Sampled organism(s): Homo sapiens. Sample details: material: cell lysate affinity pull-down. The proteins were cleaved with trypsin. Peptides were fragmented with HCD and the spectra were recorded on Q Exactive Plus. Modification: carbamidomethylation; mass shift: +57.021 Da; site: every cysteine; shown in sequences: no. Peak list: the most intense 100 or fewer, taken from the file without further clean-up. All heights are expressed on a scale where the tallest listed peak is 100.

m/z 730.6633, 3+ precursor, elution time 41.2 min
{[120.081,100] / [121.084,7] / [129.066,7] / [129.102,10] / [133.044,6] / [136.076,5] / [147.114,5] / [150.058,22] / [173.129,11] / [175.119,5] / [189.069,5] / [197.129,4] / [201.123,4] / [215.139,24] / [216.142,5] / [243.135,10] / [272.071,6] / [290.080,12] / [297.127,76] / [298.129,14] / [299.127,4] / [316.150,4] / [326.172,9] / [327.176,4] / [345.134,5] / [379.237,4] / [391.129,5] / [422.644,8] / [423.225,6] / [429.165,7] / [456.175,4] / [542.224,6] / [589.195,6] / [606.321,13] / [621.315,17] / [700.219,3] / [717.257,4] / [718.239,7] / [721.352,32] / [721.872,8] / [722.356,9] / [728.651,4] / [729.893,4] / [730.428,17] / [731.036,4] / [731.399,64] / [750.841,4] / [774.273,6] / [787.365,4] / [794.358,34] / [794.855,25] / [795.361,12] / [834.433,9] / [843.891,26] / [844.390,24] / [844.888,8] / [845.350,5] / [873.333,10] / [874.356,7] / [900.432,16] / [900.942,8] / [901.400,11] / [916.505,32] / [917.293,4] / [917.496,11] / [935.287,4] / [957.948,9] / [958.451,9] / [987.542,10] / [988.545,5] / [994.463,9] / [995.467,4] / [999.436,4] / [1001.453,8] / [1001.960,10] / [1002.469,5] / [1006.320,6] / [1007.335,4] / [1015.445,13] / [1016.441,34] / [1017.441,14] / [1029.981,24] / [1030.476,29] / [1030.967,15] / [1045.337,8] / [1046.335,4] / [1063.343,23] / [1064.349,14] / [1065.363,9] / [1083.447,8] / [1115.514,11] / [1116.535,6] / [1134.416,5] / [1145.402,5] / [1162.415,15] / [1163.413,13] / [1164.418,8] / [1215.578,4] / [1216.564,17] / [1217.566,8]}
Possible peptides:
* MGSDLVSQQDICIDSASSVR plus a sodium ion in place of a proton (+21.982 Da), site not determined 0.90
Protein match: Caspase activity and apoptosis inhibitor 1 (CAAP1, Q9H8G2)
Protein positions: 215-234
Organism: Homo sapiens
Observed mass: 2188.968 Da
Fragment ions:
y1: 175.119
y6: 606.321
y7: 721.352
y8: 834.433
y9: 994.463
y13²⁺: 750.841
y14²⁺: 794.358
y15²⁺: 843.891
y16²⁺: 900.432
y17²⁺: 957.948
y18²⁺: 1001.453
y19²⁺: 1029.981
b2: 189.069
b4: 391.129
b10: 1083.447
internal SDL: 316.150
imm. C(cam): 133.044
y7+i: 722.356
y14²⁺+i: 794.855
y14²⁺+2i: 795.361
y15²⁺+i: 844.390
y15²⁺+2i: 844.888
y17²⁺+i: 958.451
y9+i: 995.467
y18²⁺+i: 1001.960
y18²⁺+2i: 1002.469
y19²⁺+i: 1030.476